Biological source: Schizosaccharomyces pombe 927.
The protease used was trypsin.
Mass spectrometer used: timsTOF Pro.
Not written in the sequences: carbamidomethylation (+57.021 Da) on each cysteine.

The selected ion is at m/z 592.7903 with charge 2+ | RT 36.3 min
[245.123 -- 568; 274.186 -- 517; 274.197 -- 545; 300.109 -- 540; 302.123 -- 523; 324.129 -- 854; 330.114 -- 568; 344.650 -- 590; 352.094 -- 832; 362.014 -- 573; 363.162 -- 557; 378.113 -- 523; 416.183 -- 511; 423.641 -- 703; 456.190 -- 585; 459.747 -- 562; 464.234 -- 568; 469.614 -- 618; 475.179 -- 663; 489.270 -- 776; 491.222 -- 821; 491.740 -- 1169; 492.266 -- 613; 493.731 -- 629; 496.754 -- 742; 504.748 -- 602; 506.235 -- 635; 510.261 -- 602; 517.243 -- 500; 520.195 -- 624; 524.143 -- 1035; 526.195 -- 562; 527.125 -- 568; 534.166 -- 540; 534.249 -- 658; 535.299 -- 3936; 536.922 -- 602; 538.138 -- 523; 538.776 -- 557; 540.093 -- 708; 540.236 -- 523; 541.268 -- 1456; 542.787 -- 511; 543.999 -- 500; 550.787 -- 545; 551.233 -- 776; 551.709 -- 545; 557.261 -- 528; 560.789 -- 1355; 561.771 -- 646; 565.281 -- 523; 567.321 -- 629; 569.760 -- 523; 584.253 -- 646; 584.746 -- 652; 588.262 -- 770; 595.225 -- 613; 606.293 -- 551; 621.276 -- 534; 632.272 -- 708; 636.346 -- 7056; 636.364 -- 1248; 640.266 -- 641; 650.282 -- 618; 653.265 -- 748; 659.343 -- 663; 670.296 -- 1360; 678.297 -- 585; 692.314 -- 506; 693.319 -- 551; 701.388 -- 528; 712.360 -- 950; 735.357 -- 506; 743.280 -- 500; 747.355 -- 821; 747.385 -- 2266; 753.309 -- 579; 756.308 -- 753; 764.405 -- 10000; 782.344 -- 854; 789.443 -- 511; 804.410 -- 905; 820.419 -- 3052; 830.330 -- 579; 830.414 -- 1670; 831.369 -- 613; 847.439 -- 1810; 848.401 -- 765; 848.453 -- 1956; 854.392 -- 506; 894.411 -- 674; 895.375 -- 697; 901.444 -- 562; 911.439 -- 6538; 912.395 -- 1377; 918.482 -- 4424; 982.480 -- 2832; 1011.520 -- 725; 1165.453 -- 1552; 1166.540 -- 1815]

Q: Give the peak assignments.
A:
mz,ion
274.186,y2 +VR
535.299,y4 +NF
636.346,y5 +T
764.405,y6 +Q
911.439,y7 +M(+15.99)
982.480,y8 +A
491.740,y8^2+
650.282,b6
747.385,y6-17
847.439,y7-64
894.411,y7-17
918.482,y8-64
459.747,y8-64^2+
632.272,b6-18
560.789,parent-64^2+
491.222,internal-QTNF

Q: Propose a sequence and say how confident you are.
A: TTAM(+15.99)QTNFVR - 0.99

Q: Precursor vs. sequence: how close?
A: The deviation from the calculated m/z of 592.7901 is +0.4 ppm.